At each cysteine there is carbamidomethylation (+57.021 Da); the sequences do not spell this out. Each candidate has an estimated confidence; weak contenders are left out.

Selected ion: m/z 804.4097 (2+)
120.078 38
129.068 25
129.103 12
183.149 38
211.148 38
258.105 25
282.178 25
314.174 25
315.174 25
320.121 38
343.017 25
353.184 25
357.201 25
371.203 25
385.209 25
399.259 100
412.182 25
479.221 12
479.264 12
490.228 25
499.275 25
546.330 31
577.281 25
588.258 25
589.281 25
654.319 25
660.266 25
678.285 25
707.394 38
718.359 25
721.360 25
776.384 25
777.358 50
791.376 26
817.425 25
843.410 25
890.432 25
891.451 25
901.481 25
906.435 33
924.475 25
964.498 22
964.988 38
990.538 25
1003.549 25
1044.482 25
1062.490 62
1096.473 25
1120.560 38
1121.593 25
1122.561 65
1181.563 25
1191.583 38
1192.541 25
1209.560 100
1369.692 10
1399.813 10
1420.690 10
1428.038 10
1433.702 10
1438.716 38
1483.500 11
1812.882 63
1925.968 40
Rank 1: QEIYAWVGDFPLAV, very likely
Modifications: none; Monoisotopic mass: 1606.8031 Da; Mass error: +1.1 ppm; Explained intensity: 26%; Bond coverage: 5 of 13; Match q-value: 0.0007; Residues whose order the peaks leave open: Q1-E2, I3-W6, G8-D9, P11-V14
Annotated peaks:
b2+: 258.105
b3-H2O+: 353.184
y4+: 399.259
y5+: 546.330
b5-NH3+: 588.258
b6+: 791.376
b7+: 890.432
b9-H2O+: 1044.482
b9+: 1062.490
a10+: 1181.563
b10-NH3+: 1192.541
b10+: 1209.560

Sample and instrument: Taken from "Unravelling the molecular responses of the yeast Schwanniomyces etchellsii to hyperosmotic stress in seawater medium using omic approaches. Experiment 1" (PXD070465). The sample: organism: Schwanniomyces etchellsii; strain: CECT 11406; material: yeast cells. The peptides come from proteins digested with trypsin. Instrument for these spectra: TripleTOF 6600+.